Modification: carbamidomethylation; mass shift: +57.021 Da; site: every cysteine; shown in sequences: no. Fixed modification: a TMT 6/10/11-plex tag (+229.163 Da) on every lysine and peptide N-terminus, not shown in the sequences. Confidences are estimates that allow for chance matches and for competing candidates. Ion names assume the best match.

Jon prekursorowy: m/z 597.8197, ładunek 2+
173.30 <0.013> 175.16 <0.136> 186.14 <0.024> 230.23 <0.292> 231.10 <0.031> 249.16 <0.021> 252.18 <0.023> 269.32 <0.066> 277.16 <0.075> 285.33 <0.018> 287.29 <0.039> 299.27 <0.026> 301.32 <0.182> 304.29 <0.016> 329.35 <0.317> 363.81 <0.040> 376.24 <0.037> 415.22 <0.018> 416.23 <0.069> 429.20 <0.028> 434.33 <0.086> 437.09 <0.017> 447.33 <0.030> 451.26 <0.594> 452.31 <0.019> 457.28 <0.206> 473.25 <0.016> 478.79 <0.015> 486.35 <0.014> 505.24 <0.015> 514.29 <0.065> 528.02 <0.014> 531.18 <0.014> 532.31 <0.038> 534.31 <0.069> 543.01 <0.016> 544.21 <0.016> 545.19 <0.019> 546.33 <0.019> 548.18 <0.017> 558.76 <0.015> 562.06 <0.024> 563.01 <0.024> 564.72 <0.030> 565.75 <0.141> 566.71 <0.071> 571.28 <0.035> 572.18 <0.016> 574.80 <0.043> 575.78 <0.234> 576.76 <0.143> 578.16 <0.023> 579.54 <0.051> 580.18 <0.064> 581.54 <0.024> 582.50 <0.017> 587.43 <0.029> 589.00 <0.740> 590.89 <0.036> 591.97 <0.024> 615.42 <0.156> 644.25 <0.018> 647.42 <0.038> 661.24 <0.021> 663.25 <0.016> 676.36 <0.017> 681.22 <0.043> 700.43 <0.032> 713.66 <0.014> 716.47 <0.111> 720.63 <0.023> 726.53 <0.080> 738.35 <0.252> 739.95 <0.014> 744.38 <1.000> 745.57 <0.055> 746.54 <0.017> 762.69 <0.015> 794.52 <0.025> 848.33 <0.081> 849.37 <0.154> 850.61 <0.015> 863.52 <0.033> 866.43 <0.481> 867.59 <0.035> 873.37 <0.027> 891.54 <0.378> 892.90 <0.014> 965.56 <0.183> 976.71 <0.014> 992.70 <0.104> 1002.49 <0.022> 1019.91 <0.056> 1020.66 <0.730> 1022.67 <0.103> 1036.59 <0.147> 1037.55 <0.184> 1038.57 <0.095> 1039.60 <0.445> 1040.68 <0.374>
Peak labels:
- 175.16: y1
- 301.32: a1
- 329.35: b1
- 451.26: y3
- 452.31: y3 iso1
- 457.28: b2
- 514.29: b3
- 587.43: a4
- 589.00: prec-H2O 2+
- 615.42: b4
- 716.47: a5
- 726.53: b5-H2O
- 738.35: y6
- 744.38: b5
- 745.57: b5 iso1
- 848.33: y7-H2O
- 849.37: y7-NH3
- 863.52: a6
- 866.43: y7
- 867.59: y7 iso1
- 891.54: b6
- 1002.49: b7-H2O
- 1020.66: b7
Plausible peptides:
1. VQGTEFER (high)
Theoretical neutral mass: 1193.6243 Da
Error: +0.4 ppm
Explained intensity: 58%
Bond coverage: 7 of 7
Protein match: rRNA adenine N(6)-methyltransferase (PAPYR_1682, A0ABQ8UT21)
Residues: 87-94
Species: Paratrimastix pyriformis

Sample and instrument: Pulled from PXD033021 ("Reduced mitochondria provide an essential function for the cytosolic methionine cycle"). Sample species: Paratrimastix pyriformis. Protein digestion was performed with trypsin. Fragmentation by CID; spectra measured on Orbitrap Fusion. MS2 resolution: low (0.5 m/z tolerance).